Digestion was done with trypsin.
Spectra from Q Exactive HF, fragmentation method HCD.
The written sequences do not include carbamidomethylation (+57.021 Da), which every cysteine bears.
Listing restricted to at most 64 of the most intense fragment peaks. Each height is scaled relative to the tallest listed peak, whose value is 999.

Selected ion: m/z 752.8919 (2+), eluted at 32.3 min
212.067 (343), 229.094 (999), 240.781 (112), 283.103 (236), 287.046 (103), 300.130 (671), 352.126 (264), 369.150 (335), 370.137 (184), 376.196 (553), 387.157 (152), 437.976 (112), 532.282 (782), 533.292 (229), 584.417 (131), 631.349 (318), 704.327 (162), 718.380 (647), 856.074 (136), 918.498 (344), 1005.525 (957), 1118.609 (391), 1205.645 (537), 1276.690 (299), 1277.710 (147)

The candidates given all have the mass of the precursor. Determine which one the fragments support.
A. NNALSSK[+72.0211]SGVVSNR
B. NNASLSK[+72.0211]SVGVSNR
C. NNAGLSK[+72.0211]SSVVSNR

Candidate B. For the b and y ions, the match counts are 9 for A, 12 for B and 5 for C.

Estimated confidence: fairly confident
Peak identities: [(212.067, "b2-NH3+"), (229.094, "b2+"), (283.103, "b3-NH3+"), (300.130, "b3+"), (369.150, "b4-H2O+"), (370.137, "b4-NH3+"), (376.196, "y3+"), (387.157, "b4+"), (532.282, "y5+"), (631.349, "y6+"), (718.380, "y7+"), (918.498, "y8+"), (1005.525, "y9+"), (1118.609, "y10+"), (1205.645, "y11+"), (1276.690, "y12+")]